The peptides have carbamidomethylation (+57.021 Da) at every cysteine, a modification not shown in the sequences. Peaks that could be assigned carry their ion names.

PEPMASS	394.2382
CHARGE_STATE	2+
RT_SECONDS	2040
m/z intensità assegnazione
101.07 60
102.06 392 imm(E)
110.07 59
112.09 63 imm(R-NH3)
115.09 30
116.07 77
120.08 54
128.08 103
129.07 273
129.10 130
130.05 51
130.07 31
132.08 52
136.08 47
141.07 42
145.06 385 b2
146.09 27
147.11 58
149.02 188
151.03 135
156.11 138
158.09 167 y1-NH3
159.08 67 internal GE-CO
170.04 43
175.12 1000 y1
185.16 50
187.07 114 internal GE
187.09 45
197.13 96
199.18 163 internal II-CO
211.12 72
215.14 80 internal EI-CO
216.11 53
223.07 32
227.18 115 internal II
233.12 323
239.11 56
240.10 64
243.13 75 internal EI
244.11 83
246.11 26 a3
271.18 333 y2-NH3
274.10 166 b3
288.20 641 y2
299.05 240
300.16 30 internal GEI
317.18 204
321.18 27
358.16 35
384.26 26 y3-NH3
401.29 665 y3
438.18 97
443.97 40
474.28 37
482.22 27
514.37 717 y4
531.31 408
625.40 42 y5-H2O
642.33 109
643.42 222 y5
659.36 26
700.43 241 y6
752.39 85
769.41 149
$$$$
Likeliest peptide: SGEIILR (0.99)
Mods: none | Formula: C34H62N10O11 | Calculated mass: 786.4600 Da | Matched intensity: 59% | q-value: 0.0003 | Residues the ladder does not order: none

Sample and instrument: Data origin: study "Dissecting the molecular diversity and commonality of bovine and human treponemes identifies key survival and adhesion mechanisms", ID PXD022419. Conditions of this sample: material: cell pellet. Proteolysis was carried out with trypsin. Mass spectrometer: Q Exactive.